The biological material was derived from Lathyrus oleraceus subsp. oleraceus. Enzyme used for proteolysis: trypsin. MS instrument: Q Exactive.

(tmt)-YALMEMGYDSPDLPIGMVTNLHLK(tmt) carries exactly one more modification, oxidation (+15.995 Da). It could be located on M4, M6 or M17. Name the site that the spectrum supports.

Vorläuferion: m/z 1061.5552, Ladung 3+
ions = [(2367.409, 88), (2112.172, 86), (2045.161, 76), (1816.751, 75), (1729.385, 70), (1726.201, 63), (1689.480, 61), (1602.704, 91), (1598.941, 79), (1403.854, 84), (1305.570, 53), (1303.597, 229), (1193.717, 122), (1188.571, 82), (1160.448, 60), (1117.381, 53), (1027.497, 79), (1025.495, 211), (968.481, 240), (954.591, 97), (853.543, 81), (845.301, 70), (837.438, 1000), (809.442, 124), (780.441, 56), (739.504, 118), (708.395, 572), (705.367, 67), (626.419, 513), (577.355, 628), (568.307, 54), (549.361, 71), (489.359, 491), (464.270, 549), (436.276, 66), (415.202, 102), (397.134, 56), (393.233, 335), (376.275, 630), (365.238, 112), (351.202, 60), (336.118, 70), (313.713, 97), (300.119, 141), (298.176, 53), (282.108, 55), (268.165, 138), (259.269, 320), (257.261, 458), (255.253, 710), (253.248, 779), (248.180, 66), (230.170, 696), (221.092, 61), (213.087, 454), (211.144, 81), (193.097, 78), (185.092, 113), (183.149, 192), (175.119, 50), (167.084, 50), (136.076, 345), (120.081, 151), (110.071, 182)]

The assignment to M17 agrees with b6 at 968.481, b7 at 1025.495 and b9 at 1303.597, while the assignment to M6 does not. M17, not M4, is consistent with b4 at 708.395, b5 at 837.438 and b6 at 968.481. Answer: M17 ((tmt)-YALMEMGYDSPDLPIGM(ox)VTNLHLK(tmt)).

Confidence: 99%
Assignments: imm. H (110.071); imm. Y (136.076); LP-CO internal (183.149); SP internal (185.092); GY-CO internal (193.097); LP internal (211.144); PD internal (213.087); GY internal (221.092); intact tag (230.170); PIG internal (268.165); DSP-H2O internal (282.108); DSP internal (300.119); y3(2+) (313.713); GYD internal (336.118); a1 (365.238); y1 (376.275); b1 (393.233); PIGM(ox) internal (415.202); a2 (436.276); b2 (464.270); y2 (489.359); a3 (549.361); b3 (577.355); y3 (626.419); b4 (708.395); y4 (739.504); a5 (809.442); b5 (837.438); y5 (853.543); y6 (954.591); b6 (968.481); b7 (1025.495); b8 (1188.571); y9-CH4SO (1193.717); b9 (1303.597); y11-CH4SO (1403.854); b12 (1602.704)